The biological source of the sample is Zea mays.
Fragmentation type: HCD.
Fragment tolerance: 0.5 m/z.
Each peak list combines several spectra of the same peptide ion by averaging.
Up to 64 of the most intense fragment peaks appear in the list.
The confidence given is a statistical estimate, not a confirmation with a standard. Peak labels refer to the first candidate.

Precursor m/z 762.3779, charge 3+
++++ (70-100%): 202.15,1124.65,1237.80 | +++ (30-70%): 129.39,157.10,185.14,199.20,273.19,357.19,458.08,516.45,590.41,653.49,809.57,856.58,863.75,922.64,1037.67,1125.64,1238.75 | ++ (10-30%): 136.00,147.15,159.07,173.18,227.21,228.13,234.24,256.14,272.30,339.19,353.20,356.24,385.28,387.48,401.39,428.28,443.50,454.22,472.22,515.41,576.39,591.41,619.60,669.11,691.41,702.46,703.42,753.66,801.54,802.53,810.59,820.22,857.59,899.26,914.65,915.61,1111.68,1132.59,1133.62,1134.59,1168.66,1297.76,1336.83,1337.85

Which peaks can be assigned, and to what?
147.15 [y1], 185.14 [b2-NH3], 202.15 [b2], 256.14 [b3-NH3], 273.19 [b3], 356.24 [b4-H2O], 357.19 [b4-NH3], 385.28 [y3-H2O], 472.22 [b5-NH3], 516.45 [y4], 576.39 [y16³⁺], 619.60 [y11²⁺], 653.49 [y5], 669.11 [y12²⁺], 809.57 [y7], 810.59 [y7 13C], 820.22 [y15²⁺], 863.75 [y16²⁺], 899.26 [y17²⁺], 922.64 [y8], 1037.67 [y9], 1124.65 [y10], 1125.64 [y10 13C], 1237.80 [y11], 1238.75 [y11 13C], 1336.83 [y12], 1337.85 [y12 13C]

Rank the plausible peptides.
SNATDASGNMVLSDIGVHLQQK
Match probability: 0.99

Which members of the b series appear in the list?
b2 and b3.

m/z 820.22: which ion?
For m/z 820.22, the assignment is y15²⁺: the last 15 residues (GNMVLSDIGVHLQQK), charge 2+.

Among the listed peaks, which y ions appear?
y1, y4, y5, y7, y8, y9, y10, y11, y12, y15, y16 and y17.